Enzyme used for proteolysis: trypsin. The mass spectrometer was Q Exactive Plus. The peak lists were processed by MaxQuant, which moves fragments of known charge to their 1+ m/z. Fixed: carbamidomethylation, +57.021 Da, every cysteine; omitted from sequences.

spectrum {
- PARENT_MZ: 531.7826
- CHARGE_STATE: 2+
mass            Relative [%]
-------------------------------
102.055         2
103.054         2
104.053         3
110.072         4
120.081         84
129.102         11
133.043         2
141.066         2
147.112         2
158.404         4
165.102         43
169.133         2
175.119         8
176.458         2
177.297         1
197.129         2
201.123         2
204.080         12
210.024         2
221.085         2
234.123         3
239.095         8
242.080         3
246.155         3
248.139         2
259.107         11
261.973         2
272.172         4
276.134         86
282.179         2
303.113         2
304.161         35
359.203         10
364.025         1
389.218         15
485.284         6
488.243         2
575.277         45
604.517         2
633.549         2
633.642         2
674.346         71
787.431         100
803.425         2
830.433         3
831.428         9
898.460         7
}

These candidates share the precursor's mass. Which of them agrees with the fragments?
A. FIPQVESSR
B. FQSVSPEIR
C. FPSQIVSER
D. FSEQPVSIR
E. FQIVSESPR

Choice E (FQIVSESPR). The matched b and y ions number 1 for A, 3 for B, 2 for C, 1 for D and 9 for E.

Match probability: 0.99
Matched peaks:
  787.431 y7
  276.134 b2
  120.081 F immonium
  674.346 y6
  575.277 y5
  389.218 b3
  259.107 b2-NH3
  359.203 y3
  175.119 y1
  898.460 y8-NH3
  272.172 y2
  488.243 y4
  248.139 a2
  102.055 E immonium